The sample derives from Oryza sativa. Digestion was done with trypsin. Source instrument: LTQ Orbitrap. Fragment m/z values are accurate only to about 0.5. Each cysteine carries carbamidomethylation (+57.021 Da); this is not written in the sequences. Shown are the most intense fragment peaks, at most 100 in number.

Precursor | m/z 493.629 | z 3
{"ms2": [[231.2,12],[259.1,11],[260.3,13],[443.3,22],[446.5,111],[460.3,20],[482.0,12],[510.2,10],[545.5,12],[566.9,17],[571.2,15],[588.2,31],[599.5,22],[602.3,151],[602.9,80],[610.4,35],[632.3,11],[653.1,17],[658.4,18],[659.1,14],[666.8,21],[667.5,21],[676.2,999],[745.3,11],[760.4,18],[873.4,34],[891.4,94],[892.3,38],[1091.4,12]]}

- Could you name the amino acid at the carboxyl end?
  That is lysine (K).

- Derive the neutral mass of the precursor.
  It is 1477.865 Da, since (m/z − 1.00728) × 3 gives that value.

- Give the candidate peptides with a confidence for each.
  KFALKPEEYILK - near certain, 99%

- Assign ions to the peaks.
  443.3 b4-NH3; 446.5 y7²⁺; 460.3 b4; 588.2 b5; 602.3 y10²⁺; 610.4 b10²⁺; 676.2 y11²⁺; 873.4 y7-H2O; 891.4 y7; 892.3 y7 M+1

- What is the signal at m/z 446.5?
  m/z 446.5 represents y7²⁺, namely the last 7 residues (PEEYILK), charge 2+.

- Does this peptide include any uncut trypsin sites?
  Number missed: 1, directly after K1.

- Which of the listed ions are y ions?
  y7, y10 and y11.

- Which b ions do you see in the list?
  b4, b5 and b10.